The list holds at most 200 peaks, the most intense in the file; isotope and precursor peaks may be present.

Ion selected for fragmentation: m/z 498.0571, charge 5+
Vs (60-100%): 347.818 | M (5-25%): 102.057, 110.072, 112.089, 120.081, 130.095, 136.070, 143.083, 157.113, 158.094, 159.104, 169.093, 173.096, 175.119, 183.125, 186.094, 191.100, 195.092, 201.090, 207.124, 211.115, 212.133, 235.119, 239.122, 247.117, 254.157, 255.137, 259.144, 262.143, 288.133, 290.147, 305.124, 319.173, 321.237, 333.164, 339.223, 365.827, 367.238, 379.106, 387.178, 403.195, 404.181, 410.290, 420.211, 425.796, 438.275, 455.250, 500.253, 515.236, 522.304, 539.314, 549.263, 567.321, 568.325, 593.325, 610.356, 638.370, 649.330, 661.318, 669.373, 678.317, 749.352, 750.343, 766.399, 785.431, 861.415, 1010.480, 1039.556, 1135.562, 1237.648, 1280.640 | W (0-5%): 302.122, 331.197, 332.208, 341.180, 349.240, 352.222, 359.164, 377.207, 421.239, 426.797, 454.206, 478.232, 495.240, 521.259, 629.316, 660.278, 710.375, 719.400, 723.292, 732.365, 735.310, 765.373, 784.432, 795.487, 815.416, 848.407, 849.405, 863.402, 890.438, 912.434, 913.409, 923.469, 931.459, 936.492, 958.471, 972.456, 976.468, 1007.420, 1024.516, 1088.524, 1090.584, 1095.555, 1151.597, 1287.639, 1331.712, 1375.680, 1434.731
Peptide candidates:
* RPIAEAVSMPHEEVRDFIYAR, 99%
Modified residues: none
Chemical formula: C110H172N32O32S
Calculated monoisotopic mass: 2485.2536 Da
Mass error: -1.8 ppm
Share of listed intensity explained: 23%
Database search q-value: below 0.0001
Protein: HTH-type transcriptional regulator RamB (ramB, Q8NTD8)
Species: Corynebacterium glutamicum
Stretches of unproven order: R1-P2, V7-M9, V14-D16, I18-A20
Identified fragments: H immonium at 110.07 | F immonium at 120.08 | y1-NH3+ at 158.09 | y1+ at 175.12 | b2+ at 254.16 | b3-H2O+ at 349.24 | b3+ at 367.24 | a4+ at 410.29 | b4+ at 438.28 | y4+ at 522.30 | b5+ at 567.32 | b6+ at 638.37 | y10++ at 649.33 | y5+ at 669.37 | b14-NH3++ at 765.37 | y12++ at 766.40 | y7-NH3+ at 923.47 | y8+ at 1039.56 | y9-NH3+ at 1151.60 | y10-NH3+ at 1280.64 | y11+ at 1434.73
Further peaks fit a co-eluting peptide: ANFALQVAEETSGR/3 at m/z 498.25, with y3+ at 319.17 | y5+ at 549.26 | y8+ at 848.41 | y9+ at 976.47

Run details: The sample comes from Corynebacterium glutamicum ATCC 13032. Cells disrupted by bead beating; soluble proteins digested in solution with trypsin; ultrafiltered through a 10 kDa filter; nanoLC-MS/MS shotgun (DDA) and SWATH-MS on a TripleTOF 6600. Sample conditions: strain: ATCC 13032; genotype: wild type; material: cells; medium: glucose minimal medium; time: late exponential phase; treatment: regular iron; dose: 36 µM iron. The enzyme used for digestion was trypsin. Note that the instrument was TripleTOF 6600.